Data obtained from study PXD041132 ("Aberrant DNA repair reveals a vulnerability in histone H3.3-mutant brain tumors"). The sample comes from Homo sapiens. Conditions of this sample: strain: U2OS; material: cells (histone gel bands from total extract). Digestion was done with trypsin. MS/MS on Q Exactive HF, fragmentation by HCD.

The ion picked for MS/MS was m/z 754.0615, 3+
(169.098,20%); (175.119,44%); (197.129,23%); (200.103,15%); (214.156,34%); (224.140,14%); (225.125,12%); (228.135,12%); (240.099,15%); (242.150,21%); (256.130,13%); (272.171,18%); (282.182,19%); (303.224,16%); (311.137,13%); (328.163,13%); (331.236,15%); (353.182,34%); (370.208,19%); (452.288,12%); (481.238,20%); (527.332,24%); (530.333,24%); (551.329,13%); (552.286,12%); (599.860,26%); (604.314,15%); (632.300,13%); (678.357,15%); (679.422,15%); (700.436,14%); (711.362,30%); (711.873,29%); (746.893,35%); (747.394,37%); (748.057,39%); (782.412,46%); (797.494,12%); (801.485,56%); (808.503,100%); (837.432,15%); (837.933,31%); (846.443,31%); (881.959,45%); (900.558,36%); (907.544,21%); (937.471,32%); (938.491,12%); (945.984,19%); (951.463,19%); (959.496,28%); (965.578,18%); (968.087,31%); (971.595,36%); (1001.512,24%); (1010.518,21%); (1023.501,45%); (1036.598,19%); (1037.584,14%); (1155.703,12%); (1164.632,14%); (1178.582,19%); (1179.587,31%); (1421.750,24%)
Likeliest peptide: QLQQAQAAGAEQEVEKFTKR
Chance of being right: 99%
Modifications: none
Formula: C96H158N30O33
Calculated mass: 2259.1608 Da
Precursor error: +0.8 ppm
Share of listed intensity explained: 47%
Backbone bonds with an ion: 13 of 19
Measured neutral mass: 2259.163 Da
Order not shown by the fragments: Q1-L2, G9-E11, V14-E15, F17-K19
Fragment matches:
m/z 175.119: y1
m/z 551.329: y4
m/z 679.422: y5
m/z 907.544: y7
m/z 1036.598: y8
m/z 1164.632: y9
m/z 1421.750: y12
m/z 711.362: y12^2
m/z 746.893: y13^2
m/z 782.412: y14^2
m/z 846.443: y15^2
m/z 881.959: y16^2
m/z 945.984: y17^2
m/z 242.150: b2
m/z 370.208: b3
m/z 837.432: y15-H2O^2
m/z 837.933: y15-NH3^2
m/z 937.471: y17-NH3^2
m/z 1001.512: y18-NH3^2
m/z 224.140: b2-H2O
m/z 225.125: b2-NH3
m/z 353.182: b3-NH3
m/z 481.238: b4-NH3
m/z 552.286: b5-NH3
m/z 214.156: a2
m/z 748.057: precursor-H2O^3
m/z 200.103: int(QA)
m/z 328.163: int(QQA)
m/z 747.394: y13^2 isotope